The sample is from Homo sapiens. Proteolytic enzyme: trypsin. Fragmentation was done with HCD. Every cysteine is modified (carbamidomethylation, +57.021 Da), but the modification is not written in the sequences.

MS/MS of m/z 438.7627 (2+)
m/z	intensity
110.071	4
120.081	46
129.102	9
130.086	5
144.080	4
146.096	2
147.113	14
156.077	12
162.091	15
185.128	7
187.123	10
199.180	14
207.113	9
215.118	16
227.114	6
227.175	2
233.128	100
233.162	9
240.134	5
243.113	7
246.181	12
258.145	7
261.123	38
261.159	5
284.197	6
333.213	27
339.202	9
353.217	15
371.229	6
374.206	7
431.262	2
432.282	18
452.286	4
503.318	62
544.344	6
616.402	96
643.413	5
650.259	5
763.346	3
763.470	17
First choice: [+42.0106]-AFLAVSVK (confidence 0.99)
Elemental formula: C42H69N9O11; Theoretical neutral mass: 875.5117 Da; Precursor mass error: -0.9 ppm; Observed mass: 875.511 Da
Fragment matches:
* 147.113 = y1
* 246.181 = y2
* 333.213 = y3
* 432.282 = y4
* 503.318 = y5
* 616.402 = y6
* 763.470 = y7
* 261.123 = b2
* 374.206 = b3
* 129.102 = y1-H2O
* 130.086 = y1-NH3
* 243.113 = b2-H2O
* 233.128 = a2
* 185.128 = int LA
* 240.134 = int AVS-H2O
* 258.145 = int AVS
* 261.159 = int FL
* 284.197 = int LAV
* 371.229 = int LAVS
* 431.262 = int FLAV
* 120.081 = imm. F